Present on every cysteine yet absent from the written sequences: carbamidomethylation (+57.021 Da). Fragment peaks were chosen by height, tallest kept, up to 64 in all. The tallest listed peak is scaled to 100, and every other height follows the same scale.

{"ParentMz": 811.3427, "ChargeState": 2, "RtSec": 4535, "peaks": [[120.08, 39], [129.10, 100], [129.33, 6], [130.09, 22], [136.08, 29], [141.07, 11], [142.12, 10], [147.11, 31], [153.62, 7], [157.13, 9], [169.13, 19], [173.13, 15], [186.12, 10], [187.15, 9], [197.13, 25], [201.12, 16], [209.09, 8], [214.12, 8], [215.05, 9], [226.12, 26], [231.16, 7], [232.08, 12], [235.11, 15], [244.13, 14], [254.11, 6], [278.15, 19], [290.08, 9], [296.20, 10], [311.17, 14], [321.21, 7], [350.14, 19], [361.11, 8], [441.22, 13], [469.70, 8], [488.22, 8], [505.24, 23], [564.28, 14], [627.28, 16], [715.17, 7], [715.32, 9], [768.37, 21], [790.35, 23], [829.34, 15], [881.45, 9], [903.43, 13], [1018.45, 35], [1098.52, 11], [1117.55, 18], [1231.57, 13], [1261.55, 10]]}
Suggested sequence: ACEYGCLGFGTCVK
Chance of being right: 0.99
Mods: only the fixed ones; Chemical formula: C68H104N18O22S3; Mass error: -1.6 ppm; Intensity explained: 38%; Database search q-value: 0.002; Residues whose order the peaks leave open: A1-C2, G5-C6, G8-F9, G10-V13
Annotation:
  120.08 imm F
  129.10 y1-18
  130.09 y1-17
  136.08 imm Y
  147.11 y1
  232.08 b2
  361.11 b3
  564.28 y5
  768.37 y7
  881.45 y8
  1098.52 y10
  1261.55 y11

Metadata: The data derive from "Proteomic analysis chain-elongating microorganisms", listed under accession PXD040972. Experimental condition: organism: Clostridium kluyveri-dominated enrichment culture; material: cell pellet; medium: mineral medium. The digesting enzyme was trypsin. Mass spectrometer: Q Exactive. Fragmentation method: HCD.